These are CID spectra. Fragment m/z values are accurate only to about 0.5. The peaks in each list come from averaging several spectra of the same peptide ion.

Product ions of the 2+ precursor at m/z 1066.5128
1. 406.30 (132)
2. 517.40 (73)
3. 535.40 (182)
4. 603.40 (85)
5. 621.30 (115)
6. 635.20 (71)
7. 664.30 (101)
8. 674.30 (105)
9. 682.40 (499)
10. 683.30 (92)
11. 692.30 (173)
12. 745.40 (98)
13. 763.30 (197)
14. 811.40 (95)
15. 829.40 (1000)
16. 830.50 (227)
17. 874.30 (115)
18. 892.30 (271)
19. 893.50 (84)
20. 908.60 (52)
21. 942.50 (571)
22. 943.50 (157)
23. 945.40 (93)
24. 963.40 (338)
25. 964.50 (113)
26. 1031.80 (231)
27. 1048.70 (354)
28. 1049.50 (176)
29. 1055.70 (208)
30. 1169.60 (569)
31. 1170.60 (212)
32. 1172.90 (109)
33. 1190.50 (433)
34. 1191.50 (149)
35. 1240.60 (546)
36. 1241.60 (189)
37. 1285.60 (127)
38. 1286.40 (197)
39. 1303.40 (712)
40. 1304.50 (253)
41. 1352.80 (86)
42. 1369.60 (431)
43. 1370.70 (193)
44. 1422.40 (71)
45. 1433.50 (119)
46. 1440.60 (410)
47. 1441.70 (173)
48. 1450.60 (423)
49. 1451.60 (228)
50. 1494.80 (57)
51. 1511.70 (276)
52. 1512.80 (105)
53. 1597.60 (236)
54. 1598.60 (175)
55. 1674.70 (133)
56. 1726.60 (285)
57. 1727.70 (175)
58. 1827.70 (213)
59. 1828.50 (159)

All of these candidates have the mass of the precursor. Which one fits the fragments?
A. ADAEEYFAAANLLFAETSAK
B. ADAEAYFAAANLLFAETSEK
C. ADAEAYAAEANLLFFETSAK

Choice C, ADAEAYAAEANLLFFETSAK. Totals of matched b and y ions: 5 for A, 6 for B and 23 for C.

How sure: almost certain, 99%
Peak labels: y4 = 406.30; y5-H2O = 517.40; y5 = 535.40; b6 = 621.30; a7 or y6-H2O = 664.30; b7-H2O = 674.30; y6 = 682.40; y6+i = 683.30; b7 = 692.30; b8-H2O = 745.40; b8 = 763.30; y7-H2O = 811.40; y7 = 829.40; y7+i = 830.50; b9-H2O = 874.30; b9 = 892.30; y8 = 942.50; y8+i = 943.50; b10-H2O = 945.40; b10 = 963.40; b10+i = 964.50; y9 = 1055.70; y10 = 1169.60; y10+i = 1170.60; b12 = 1190.50; b12+i = 1191.50; y11 = 1240.60; y11+i = 1241.60; b13-H2O = 1285.60; b13-NH3 = 1286.40; b13 = 1303.40; b13+i = 1304.50; y12 = 1369.60; y12+i = 1370.70; b14-NH3 = 1433.50; y13 = 1440.60; y13+i = 1441.70; b14 = 1450.60; b14+i = 1451.60; y14-NH3 = 1494.80; y14 = 1511.70; y14+i = 1512.80; b15 = 1597.60; b15+i = 1598.60; y15 = 1674.70; b16 = 1726.60; b16+i = 1727.70; b17 = 1827.70; b17+i = 1828.50